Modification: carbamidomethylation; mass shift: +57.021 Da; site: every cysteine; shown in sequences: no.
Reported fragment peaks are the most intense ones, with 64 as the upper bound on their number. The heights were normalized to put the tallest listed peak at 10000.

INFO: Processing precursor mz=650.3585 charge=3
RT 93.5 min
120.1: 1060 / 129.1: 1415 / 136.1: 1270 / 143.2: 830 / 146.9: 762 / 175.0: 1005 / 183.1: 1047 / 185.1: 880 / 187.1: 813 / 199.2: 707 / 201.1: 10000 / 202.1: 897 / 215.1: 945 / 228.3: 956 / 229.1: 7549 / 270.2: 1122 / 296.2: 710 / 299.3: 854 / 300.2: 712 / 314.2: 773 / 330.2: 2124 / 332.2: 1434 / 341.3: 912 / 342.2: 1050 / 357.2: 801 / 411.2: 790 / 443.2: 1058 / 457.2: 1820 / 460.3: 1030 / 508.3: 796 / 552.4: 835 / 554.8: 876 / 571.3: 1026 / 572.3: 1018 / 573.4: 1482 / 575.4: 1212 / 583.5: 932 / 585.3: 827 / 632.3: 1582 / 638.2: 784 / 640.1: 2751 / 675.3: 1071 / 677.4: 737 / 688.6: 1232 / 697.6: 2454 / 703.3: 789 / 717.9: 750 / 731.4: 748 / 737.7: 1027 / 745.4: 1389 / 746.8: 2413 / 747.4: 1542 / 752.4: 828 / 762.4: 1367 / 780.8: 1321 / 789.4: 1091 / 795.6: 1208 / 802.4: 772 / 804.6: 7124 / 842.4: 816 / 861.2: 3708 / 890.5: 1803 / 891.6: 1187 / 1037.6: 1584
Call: DLIDVDLGAFTTDLKGKK
Reliability: high, 99%
PTMs: none | Mass error: +1.0 ppm | Cleavages seen: 13 of 17 | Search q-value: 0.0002 | Order taken from the database: D1-L2, T12-D13, G16-K18
Peak identities: y3 at 332.2; y4 at 460.3; y5 at 573.4; y7 at 789.4; y8 at 890.5; y9 at 1037.6; y10++ at 554.8; y11++ at 583.5; y12++ at 640.1; y13++ at 697.6; y14++ at 746.8; y15++ at 804.6; y16++ at 861.2; b2 at 229.1; b3 at 342.2; b4 at 457.2; b14++ at 745.4; y1-H2O at 129.1; y15-H2O++ at 795.6; a2 at 201.1; y6 or y13-H2O++ at 688.6; imm. F at 120.1; y8 isotope at 891.6

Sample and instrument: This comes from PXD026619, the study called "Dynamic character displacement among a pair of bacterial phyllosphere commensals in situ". Species listed for the study: Rhizobium sp. Leaf68 and Sphingomonas sp. Leaf257. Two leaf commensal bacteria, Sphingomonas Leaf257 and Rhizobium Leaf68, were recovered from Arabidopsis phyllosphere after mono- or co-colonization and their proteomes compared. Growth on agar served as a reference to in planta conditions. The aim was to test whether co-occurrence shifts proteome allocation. Proteins were proteolysed with trypsin. Spectra were acquired by HCD fragmentation; the instrument was Orbitrap Fusion. Fragment tolerance: 0.5 m/z.